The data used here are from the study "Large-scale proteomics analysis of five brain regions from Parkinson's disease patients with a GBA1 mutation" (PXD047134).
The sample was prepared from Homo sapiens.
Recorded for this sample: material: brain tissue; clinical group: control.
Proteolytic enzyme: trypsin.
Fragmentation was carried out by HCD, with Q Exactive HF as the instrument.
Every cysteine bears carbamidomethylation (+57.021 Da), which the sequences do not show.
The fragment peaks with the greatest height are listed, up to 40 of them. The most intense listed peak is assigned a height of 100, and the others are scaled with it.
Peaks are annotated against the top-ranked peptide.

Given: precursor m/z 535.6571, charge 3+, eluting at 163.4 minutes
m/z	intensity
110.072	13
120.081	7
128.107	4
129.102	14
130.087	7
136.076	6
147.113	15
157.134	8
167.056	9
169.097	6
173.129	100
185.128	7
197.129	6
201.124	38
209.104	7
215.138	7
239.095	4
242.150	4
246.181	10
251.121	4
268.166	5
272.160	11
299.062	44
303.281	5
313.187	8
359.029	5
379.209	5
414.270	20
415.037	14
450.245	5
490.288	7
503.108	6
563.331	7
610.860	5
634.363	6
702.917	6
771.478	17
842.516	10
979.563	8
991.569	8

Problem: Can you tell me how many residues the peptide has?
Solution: 16 residues long.

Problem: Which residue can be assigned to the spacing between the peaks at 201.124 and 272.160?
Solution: The separation is 71.036, consistent with alanine (A) at residue mass 71.037.

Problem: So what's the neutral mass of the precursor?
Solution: It is 1603.949 Da, since (m/z − 1.00728) × 3 gives that value.

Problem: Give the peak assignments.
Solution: 110.072 imm(H), 120.081 imm(F), 129.102 y1-H2O, 130.087 y1-NH3, 147.113 y1, 157.134 internal LA-CO, 169.097 internal AP, 173.129 a2, 185.128 internal LA, 201.124 b2, 209.104 internal HA, 242.150 internal LAG, 246.181 y2, 268.166 internal PAV, 272.160 b3, 313.187 internal ALAG, 379.209 internal AGIH, 414.270 y4, 490.288 y9++, 610.860 y12++, 702.917 y14++, 771.478 y7, 842.516 y8, 979.563 y9

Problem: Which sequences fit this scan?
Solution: SLALAGIHAPFLPAVK
Conf.: 0.99

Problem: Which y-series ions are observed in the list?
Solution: y1, y2, y4, y7, y8, y9, y12 and y14.

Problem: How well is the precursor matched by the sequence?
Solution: Expected m/z 535.6556; deviation +2.8 ppm.

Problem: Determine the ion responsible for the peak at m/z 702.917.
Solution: Ion y14++ is the peak at m/z 702.917: the last 14 residues (ALAGIHAPFLPAVK), charge 2+.

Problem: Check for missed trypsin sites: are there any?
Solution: Zero missed sites.